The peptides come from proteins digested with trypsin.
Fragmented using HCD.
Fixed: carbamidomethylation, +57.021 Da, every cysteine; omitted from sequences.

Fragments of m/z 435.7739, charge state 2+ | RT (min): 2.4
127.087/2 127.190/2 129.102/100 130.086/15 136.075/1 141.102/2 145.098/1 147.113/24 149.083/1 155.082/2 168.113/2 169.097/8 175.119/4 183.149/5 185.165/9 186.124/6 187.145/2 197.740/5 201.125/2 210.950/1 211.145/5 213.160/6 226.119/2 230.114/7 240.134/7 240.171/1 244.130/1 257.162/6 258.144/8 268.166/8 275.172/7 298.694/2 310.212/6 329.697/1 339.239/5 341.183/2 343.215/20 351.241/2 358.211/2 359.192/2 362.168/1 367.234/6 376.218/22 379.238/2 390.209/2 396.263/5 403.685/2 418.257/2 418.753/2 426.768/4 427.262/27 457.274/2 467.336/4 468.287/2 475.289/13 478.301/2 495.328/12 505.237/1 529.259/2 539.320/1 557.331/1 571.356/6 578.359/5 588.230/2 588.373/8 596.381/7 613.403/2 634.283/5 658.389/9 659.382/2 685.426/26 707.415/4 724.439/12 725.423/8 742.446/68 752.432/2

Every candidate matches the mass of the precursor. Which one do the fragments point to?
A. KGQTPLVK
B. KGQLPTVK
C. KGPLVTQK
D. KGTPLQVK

The answer is C. Matched b and y ions: 6 for A, 7 for B, 14 for C and 6 for D.

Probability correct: 99%
Marked peaks: 127.087 GP-CO internal, 129.102 y1-H2O, 130.086 y1-NH3, 147.113 y1, 155.082 GP internal, 168.113 b2-H2O, 169.097 b2-NH3, 183.149 PL-CO internal, 185.165 LV-CO internal, 186.124 b2, 201.125 VT internal, 211.145 PL internal, 213.160 LV internal, 230.114 TQ internal, 257.162 y2-H2O, 258.144 y2-NH3, 268.166 GPL internal, 275.172 y2, 298.694 b6++, 310.212 PLV internal, 343.215 y6++, 358.211 y3-H2O, 359.192 y3-NH3, 367.234 GPLV internal, 376.218 y3, 379.238 b4-NH3, 396.263 b4, 426.768 parent-H2O++, 427.262 parent-NH3++, 457.274 y4-H2O, 467.336 a5, 475.289 y4, 478.301 b5-NH3, 495.328 b5, 539.320 PLVTQ internal, 571.356 y5-NH3, 578.359 b6-H2O, 588.373 y5, 596.381 b6, 685.426 y6, 707.415 b7-NH3, 724.439 b7, 725.423 y7-NH3, 742.446 y7